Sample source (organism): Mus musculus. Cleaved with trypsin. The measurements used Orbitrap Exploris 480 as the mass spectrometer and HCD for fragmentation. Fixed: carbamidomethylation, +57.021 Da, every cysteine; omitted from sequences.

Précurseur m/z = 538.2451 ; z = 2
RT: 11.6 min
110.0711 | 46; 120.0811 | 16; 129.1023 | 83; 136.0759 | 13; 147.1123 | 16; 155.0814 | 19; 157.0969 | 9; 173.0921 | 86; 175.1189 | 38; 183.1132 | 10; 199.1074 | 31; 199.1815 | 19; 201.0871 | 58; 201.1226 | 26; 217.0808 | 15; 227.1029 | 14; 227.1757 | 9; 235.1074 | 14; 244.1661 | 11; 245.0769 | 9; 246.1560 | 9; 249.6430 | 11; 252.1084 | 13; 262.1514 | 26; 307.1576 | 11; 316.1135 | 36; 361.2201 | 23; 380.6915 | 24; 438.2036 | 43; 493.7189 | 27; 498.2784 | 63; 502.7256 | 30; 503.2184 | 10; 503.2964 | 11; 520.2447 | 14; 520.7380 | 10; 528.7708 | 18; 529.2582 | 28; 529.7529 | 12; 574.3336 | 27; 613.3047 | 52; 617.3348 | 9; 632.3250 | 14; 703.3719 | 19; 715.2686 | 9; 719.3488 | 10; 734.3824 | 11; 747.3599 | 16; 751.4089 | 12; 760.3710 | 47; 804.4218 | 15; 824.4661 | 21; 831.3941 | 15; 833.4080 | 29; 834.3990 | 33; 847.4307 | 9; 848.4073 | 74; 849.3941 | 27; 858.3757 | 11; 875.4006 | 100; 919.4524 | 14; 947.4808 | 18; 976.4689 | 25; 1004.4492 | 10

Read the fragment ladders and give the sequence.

In neutral form, the 2+ precursor at m/z 538.2451 has a mass of 1074.476 Da.

Starting from water plus a proton (19.018), the y series reads from the C-terminus:
y1 175.1189: +156.1011 = R
y2 262.1514: +87.0325 = S
y3 361.2201: +99.0687 = V
y4 498.2784: +137.0583 = H
y5 613.3047: +115.0263 = D
y6 760.3710: +147.0663 = F
y7 875.4006: +115.0296 = D
y8 1004.4492: +129.0486 = E
Last y ion to MH+: 71.03 = A

b ions in order from the N-terminus, measured from a proton (1.007):
b2 201.0871: +200.0798 = a gap that could be A + E
b3 316.1135: +115.0264 = D
b ion 715.2686: +399.1551 = residues not identified by this step
Difference between MH+ less water and the last b ion: 342.20 = residues not identified by this step

Peptide match AEDFDHVSR; calc. mass 1074.473 Da.

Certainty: 99%
Interpreted peaks: 110.0711 [immonium H], 120.0811 [immonium F], 173.0921 [a2], 175.1189 [y1], 201.0871 [b2], 217.0808 [internal ED-CO], 245.0769 [internal ED], 249.6430 [y4++], 262.1514 [y2], 307.1576 [y5++], 316.1135 [b3], 361.2201 [y3], 380.6915 [y6++], 438.2036 [y7++], 493.7189 [y8-H2O++], 498.2784 [y4], 502.7256 [y8++], 613.3047 [y5], 715.2686 [b6], 760.3710 [y6], 858.3757 [y7-NH3], 875.4006 [y7], 1004.4492 [y8]